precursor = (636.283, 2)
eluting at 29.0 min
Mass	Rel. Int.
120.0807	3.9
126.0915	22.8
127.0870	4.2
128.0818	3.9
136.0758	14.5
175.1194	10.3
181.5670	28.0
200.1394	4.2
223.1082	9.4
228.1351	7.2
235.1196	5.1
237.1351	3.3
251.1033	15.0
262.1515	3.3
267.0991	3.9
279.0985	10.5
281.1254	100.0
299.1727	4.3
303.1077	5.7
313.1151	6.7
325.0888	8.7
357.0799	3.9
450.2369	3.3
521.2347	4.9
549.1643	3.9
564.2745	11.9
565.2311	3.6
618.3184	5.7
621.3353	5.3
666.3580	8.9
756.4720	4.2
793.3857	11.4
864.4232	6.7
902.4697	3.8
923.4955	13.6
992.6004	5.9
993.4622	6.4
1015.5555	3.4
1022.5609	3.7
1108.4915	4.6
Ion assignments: 175.1194 (y1), 621.3353 (y4), 793.3857 (y6), 864.4232 (y7), 993.4622 (y8), 1108.4915 (y9), 279.0985 (b2), 251.1033 (a2), 120.0807 (immonium F), 126.0915 (immonium K(ac)-17), 136.0758 (immonium Y)
Suggested sequence: YDEAGDEK[+42.0106]FR
Conf.: 99%
Mods: acetylation on K8
Chemical formula: C55H78N14O21
Calculated mass: 1270.5466 Da
Explained intensity: 29%
Cleavages seen: 6 of 9
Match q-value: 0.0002
Organism: Saccharomyces cerevisiae

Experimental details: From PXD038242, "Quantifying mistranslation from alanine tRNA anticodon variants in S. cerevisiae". Taxon: Saccharomyces cerevisiae. Recorded for this sample: material: cells; medium: medium lacking leucine and uracil. For digestion, trypsin was used. Instrument and fragmentation method: Orbitrap Eclipse, HCD.